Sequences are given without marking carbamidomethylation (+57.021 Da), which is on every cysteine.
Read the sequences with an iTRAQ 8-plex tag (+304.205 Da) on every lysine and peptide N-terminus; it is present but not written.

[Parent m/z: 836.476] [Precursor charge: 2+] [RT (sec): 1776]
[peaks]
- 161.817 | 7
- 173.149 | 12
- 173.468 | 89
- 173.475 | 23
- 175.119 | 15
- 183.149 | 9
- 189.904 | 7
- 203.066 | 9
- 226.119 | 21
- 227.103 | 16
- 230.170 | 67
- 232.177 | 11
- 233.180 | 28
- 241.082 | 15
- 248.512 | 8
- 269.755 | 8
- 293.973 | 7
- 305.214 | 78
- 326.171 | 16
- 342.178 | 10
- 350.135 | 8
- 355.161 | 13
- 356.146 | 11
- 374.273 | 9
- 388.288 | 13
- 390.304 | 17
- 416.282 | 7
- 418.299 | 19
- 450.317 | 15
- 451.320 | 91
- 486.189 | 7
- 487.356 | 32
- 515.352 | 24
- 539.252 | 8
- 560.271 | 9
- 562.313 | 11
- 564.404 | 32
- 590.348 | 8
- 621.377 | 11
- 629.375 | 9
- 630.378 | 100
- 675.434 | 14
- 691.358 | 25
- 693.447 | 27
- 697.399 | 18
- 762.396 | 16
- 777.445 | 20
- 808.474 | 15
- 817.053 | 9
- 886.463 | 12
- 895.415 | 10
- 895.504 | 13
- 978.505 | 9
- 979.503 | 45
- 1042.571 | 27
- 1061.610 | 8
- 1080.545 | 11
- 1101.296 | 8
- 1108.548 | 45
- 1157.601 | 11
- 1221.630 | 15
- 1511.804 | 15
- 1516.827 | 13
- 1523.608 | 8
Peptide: PLDFSDEIK, 0.99
Modified residues: only the fixed ones | Chemical formula: C62[13C]14H122N16[15N]2O23 | Theoretical neutral mass: 1670.9341 Da | Explained intensity: 47% | Bonds covered: 7 of 8 | From protein: Protein-lysine N-methyltransferase EFM5 (EFM5, P53200) | Taxon: Saccharomyces cerevisiae | Observed mass: 1670.937 Da | Order not fixed by the main ion series: P1-L2
Explained peaks:
intact tag 305.214
int DFS 350.135
a1 374.273
y1 451.320
a2 487.356
b2 515.352
y2 564.404
b3 630.378
y3-H2O 675.434
y3 693.447
b4 777.445
y4 808.474
y5 895.504
b6 979.503
y6 1042.571
a7 1080.545
b7 1108.548
y7 1157.601
b8 1221.630

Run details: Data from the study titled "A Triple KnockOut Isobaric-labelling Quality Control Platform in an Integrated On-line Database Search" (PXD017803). The sample under study is from Saccharomyces cerevisiae. The digesting enzyme was trypsin. Tandem mass spectra were obtained by HCD.